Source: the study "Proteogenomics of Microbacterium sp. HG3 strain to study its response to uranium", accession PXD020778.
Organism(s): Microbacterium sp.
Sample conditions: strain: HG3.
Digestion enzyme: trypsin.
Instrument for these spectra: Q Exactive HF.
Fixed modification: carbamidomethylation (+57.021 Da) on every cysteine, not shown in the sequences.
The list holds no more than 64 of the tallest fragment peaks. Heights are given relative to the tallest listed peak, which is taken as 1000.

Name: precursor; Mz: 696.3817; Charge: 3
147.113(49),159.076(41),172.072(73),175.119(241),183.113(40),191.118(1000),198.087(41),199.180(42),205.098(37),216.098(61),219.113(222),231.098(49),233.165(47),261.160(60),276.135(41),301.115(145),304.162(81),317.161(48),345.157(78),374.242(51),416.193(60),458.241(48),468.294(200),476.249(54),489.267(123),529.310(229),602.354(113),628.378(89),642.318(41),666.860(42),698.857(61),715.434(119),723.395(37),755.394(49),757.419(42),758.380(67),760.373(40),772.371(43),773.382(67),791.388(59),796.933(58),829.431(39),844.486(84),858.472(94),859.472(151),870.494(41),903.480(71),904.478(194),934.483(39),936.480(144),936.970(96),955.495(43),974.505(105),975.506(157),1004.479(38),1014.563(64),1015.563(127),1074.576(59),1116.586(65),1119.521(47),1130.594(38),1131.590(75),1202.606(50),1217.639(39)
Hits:
- RGFNIDSLAVGVTEVPGISR 90%
Modifications: none
Formula: C91H151N27O29
Monoisotopic mass: 2086.1171 Da
Mass error: +3.0 ppm
Intensity explained: 20%
Neutral mass: 2086.123 Da
Stretches of unproven order: R1-L8, P16-S19
Peak labels: 175.12 y1, 529.31 y5, 904.48 b18-H2O²⁺, 974.51 b9, 858.47 y8, 628.38 y6, 903.48 b8, 1014.56 y10, 772.37 b7-H2O, 757.42 y7, 1130.59 b11